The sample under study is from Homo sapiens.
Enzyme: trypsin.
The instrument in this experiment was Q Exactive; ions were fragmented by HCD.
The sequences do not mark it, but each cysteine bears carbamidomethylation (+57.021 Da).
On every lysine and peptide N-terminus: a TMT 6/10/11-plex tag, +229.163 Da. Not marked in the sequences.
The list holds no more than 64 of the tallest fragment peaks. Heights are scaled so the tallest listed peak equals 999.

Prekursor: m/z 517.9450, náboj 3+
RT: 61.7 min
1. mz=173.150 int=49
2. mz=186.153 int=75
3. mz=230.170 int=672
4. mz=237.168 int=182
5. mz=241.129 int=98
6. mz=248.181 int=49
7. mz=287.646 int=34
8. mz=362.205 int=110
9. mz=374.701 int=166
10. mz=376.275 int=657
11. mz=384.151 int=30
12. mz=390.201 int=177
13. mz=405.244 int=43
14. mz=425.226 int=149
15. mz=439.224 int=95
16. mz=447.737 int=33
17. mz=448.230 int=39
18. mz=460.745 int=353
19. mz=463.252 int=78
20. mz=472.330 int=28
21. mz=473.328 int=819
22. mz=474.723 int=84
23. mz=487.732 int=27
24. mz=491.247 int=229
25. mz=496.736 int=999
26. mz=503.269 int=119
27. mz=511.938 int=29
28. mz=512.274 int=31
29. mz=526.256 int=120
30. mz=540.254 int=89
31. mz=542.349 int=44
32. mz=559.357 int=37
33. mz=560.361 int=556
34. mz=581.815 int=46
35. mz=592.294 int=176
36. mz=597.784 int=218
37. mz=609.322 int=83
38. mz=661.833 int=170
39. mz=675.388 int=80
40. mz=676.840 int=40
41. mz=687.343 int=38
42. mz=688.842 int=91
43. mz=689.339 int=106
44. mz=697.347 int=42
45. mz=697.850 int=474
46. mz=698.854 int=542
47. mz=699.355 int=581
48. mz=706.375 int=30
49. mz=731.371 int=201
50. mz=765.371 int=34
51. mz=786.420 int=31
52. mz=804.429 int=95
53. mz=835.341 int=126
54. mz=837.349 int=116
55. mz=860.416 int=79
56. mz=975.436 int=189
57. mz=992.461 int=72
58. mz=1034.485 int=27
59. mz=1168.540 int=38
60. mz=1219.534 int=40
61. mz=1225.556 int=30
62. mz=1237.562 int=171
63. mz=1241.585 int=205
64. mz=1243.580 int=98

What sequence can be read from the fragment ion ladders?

Precursor m/z 517.9450, charge 3+, neutral mass 1550.813 Da.

The y ions, taken from the C-terminus, build up from water plus a proton (19.018):
y1 376.275: +357.257 = K(+229.16)
y2 473.328: +97.053 = P
y3 560.361: +87.033 = S
y4 675.388: +115.027 = D
y5 804.429: +129.041 = E
Between the last y ion and the whole peptide (MH+): 747.39 = residues not identified by this step

Reading the b ions from the N-terminus, with a proton (1.007) as the start:
b1 390.201: +389.194 = C(+57.02) with the terminal +229.16
b2 491.247: +101.046 = T
b3 592.294: +101.047 = T
b? 992.461: +400.167 = residues not identified by this step
End of the b ladder to MH+ - H2O: 541.35 = residues not identified by this step

b 592.294 plus y 804.429 differs from the neutral mass plus two protons by 156.10 = R

Calculated mass 1550.813 Da; matched peptide CTTREDSPK.

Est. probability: 0.99
Ion assignments:
230.170 → intact tag
237.168 → y2^2
362.205 → a1
374.701 → b4^2
376.275 → y1
390.201 → b1
439.224 → b5^2
463.252 → a2
473.328 → y2
487.732 → b6-H2O^2
491.247 → b2
496.736 → b6^2
511.938 → parent-H2O^3
512.274 → parent-NH3^3
540.254 → b7^2
542.349 → y3-H2O
560.361 → y3
581.815 → y8^2
592.294 → b3
675.388 → y4
731.371 → b4-NH3
786.420 → y5-H2O
804.429 → y5
860.416 → b5-NH3
975.436 → b6-NH3
992.461 → b6